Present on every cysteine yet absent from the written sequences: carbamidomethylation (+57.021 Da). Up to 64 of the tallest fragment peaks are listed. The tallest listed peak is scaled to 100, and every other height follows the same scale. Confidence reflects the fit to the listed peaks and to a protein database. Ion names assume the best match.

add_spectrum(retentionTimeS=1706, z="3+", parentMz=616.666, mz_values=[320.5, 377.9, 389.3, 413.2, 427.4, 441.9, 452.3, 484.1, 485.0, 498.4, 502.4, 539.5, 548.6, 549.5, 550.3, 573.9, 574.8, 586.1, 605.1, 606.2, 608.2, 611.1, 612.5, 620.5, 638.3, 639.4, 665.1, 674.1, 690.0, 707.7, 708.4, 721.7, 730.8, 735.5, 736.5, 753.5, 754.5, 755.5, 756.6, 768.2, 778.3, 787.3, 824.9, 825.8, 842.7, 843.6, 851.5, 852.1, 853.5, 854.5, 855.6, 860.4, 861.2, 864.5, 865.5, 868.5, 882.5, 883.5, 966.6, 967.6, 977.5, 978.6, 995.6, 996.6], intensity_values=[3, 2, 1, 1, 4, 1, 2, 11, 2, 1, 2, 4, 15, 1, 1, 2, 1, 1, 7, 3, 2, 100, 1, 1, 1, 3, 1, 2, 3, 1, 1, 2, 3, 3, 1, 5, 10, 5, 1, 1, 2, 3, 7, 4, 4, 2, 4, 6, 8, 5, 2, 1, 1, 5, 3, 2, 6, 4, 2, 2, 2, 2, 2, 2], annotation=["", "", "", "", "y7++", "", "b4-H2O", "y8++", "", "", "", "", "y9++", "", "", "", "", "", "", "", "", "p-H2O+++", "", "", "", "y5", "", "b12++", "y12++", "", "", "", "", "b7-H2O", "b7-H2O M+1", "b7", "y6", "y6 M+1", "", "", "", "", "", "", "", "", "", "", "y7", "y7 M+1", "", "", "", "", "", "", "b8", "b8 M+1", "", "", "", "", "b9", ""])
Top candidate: EALRPAN[Deamidated]EIVDHLLEK (secure)
Chemical formula: C81H134N22O27 | Theoretical neutral mass: 1846.9789 Da | Intensity explained: 64% | Cleavages seen: 7 of 15 | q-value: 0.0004 | Observed mass: 1846.976 Da | Order not fixed by the main ion series: E1-R4, P5-N7, L13-K16

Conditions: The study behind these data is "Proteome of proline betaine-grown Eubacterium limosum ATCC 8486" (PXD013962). Sampled organism(s): Eubacterium limosum. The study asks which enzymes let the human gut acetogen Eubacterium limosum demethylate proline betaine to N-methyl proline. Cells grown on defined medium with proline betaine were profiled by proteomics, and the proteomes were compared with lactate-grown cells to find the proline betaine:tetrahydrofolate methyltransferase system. Experimental condition: strain: ATCC 8486; material: cells; medium: defined medium with 50 mM proline betaine; treatment: growth substrate proline betaine. The proteins were cleaved with trypsin. Data acquired on Orbitrap Fusion. Fragments were measured at unit resolution, so match them within 0.5 m/z.